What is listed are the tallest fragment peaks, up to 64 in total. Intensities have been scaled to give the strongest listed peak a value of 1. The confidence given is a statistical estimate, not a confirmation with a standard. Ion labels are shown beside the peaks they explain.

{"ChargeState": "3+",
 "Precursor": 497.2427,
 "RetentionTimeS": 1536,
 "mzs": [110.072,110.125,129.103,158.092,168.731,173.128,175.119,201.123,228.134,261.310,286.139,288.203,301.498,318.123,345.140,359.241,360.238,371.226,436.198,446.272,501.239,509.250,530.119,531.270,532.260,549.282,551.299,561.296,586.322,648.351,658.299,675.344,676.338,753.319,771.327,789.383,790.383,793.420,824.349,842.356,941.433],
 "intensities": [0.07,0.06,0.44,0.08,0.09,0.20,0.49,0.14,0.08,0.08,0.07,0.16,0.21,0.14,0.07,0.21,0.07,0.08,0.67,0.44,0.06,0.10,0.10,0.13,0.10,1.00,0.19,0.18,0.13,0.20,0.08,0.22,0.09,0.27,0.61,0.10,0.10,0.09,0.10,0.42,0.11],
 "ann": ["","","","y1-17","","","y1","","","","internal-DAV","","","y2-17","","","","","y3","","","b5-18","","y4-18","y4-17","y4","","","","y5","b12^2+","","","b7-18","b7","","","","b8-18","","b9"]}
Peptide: EGRPSEDAVLTC(cam)R - 90%
Precursor error: +4.8 ppm | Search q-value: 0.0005 | Measured neutral mass: 1488.706 Da | Residues whose order the peaks leave open: E1-D7, T11-C12

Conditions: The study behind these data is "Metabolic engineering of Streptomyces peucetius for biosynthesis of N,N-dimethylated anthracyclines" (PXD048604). Species of origin: Streptomyces peucetius subsp. caesius. Enzymatic digestion was performed using trypsin. Fragment spectra were generated by HCD and measured on Q Exactive HF.